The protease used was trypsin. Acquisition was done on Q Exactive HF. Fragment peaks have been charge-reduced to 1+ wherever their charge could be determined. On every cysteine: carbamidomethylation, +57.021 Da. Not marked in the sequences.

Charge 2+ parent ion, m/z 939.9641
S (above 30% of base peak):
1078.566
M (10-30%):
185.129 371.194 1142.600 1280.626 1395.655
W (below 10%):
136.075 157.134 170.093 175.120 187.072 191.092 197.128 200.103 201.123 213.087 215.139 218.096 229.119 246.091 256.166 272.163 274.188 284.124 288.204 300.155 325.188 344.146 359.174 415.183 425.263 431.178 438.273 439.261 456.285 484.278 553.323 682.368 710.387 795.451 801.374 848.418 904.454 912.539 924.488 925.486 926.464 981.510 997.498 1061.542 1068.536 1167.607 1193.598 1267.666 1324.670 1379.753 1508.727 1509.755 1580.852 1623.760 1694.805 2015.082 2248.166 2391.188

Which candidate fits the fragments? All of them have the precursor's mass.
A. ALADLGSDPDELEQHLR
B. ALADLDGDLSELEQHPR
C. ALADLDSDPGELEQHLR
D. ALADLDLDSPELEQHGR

C: ALADLDSDPGELEQHLR.

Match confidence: 0.99
Fragment annotation: {"a2": 157.134, "y1": 175.120, "b2": 185.129, "internal AD": 187.072, "internal DL-CO": 201.123, "internal DP": 213.087, "internal DL": 229.119, "b3": 256.166, "internal PGE": 284.124, "y2": 288.204, "internal LAD": 300.155, "internal DLD": 344.146, "b4": 371.194, "internal ADLD": 415.183, "y3": 425.263, "internal DLDS": 431.178, "a5": 456.285, "b5": 484.278, "y4": 553.323, "y5": 682.368, "y6": 795.451, "y16(2+)": 904.454, "y7": 924.488, "y7 isotope": 925.486, "y8": 981.510, "y9-NH3": 1061.542, "y9": 1078.566, "y10": 1193.598, "y11": 1280.626, "y12": 1395.655, "y13": 1508.727, "y14": 1623.760, "y15": 1694.805}